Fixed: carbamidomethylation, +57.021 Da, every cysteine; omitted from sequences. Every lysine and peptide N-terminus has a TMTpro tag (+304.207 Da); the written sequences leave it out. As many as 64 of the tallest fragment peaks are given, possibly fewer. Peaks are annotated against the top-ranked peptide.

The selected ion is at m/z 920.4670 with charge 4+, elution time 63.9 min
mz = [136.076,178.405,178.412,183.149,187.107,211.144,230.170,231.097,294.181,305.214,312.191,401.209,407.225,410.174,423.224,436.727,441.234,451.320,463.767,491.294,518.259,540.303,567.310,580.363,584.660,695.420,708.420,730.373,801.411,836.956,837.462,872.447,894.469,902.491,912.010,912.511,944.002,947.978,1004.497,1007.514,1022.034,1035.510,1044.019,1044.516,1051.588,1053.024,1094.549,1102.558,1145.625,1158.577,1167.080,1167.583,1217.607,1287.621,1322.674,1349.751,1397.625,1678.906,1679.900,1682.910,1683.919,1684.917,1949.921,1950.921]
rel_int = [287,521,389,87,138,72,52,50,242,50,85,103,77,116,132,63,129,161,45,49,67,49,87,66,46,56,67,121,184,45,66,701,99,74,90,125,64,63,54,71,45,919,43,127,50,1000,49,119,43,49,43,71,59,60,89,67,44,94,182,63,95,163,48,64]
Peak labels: {"y1+ +K": 451.320, "y2+ +E": 580.363, "y3+ +Q": 708.420, "y4+ +E": 837.462, "y15++": 1004.497, "y16++ +P": 1053.024, "y17++ +V": 1102.558, "y18++ +E": 1167.080, "y19++ +T": 1217.607, "y21++ +PL": 1322.674, "b2+ +DF": 567.310, "b3+ +Y": 730.373, "b4+ +A": 801.411, "b5+ +A": 872.447, "b6+ +Y": 1035.510, "y16-H2O++": 1044.019, "y16-NH3++": 1044.516, "y18-NH3++": 1158.577, "a6+": 1007.514, "int(PL-CO)": 183.149, "int(PL)": 211.144, "int(TE)": 231.097, "int(PLT-H2O)": 294.181, "int(PLT)": 312.191, "int(PLTE)": 441.234, "int(PLTEV)": 540.303, "imm Y": 136.076, "tag ion": 305.214, "y18++ 13C": 1167.583}
Likeliest peptide: DFYAAYPLTEVPNGSNEDRGEVLEQEK (prob. 99%)
Modified residues: only the fixed ones | Formula: C150[13C]14H250N36[15N]4O55 | Theoretical neutral mass: 3677.8346 Da | Explained intensity: 60% | Bond coverage: 14 of 26 | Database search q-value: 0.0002 | From protein: Polycomb group RING finger protein 2 (PCGF2, P35227) | Location: 96-122 | Taxon: Homo sapiens | Order not fixed by the main ion series: D1-F2, P7-L8, N13-L23

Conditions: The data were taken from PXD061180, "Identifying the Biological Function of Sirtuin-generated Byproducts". Derived from Homo sapiens. Sample details: strain: HCT116; material: cell lysate; extract: soluble fraction after 48-58 °C heat gradient; multiplexed treatments: water control, O-acetyl-ADP-ribose, ADP-ribose, nicotinamide, NAD, AMP (1 mM each). Peptides were produced with trypsin as the protease. Instrument = Orbitrap Fusion Lumos; fragmentation = HCD.